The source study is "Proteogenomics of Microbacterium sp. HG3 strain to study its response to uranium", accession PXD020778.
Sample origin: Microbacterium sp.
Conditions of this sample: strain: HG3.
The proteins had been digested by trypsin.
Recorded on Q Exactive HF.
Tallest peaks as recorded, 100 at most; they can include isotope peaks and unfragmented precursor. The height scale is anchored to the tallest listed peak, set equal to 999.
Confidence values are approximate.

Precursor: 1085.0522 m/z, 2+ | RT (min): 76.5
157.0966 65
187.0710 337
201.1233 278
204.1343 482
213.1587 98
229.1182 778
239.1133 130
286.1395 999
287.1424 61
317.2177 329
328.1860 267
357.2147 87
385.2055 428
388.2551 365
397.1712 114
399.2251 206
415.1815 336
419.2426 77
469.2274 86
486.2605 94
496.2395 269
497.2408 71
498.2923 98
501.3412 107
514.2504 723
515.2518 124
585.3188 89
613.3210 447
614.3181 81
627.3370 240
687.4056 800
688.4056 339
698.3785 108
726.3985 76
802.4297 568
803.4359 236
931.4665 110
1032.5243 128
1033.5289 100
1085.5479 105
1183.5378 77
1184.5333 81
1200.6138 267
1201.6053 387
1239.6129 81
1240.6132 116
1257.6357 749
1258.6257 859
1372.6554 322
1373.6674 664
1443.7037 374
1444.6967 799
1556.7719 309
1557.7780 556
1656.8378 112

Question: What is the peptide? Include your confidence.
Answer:
1) VEVGEVIADGPATEN(deam)GELALGK (confident)

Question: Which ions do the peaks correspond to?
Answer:
| m/z | ion |
|---|---|
| 286.1395 | internal-EVG |
| 687.4056 | y7 |
| 229.1182 | b2 |
| 1257.6357 | y13 |
| 514.2504 | b5 |
| 802.4297 | y8 |
| 1557.7780 | y16 iso1 |
| 204.1343 | y2 |
| 613.3210 | b6 |
| 385.2055 | b4 |
| 1443.7037 | y15 |
| 388.2551 | y4 |
| 688.4056 | y7 iso1 |
| 187.0710 | internal-GE |
| 415.1815 | internal-EVGE |
| 317.2177 | y3 |
| 1372.6554 | y14 |
| 1556.7719 | y16 |
| 201.1233 | a2 |
| 496.2395 | b5-H2O |
| 328.1860 | b3 |
| 1200.6138 | y12 |
| 803.4359 | y8 iso1 |
| 399.2251 | internal-GEVI |
| 1032.5243 | y10 |
| 515.2518 | b5 iso1 |
| 1240.6132 | y13-NH3 |
| 931.4665 | y9 |
| 501.3412 | y5 |
| 1033.5289 | y10 iso1 |
| 213.1587 | internal-VI |
| 357.2147 | a4 |
| 1239.6129 | y13-H2O |
| 726.3985 | b7 |
| 497.2408 | b5-H2O iso1 |
| 157.0966 | internal-VG |
| 287.1424 | internal-EVG iso1 |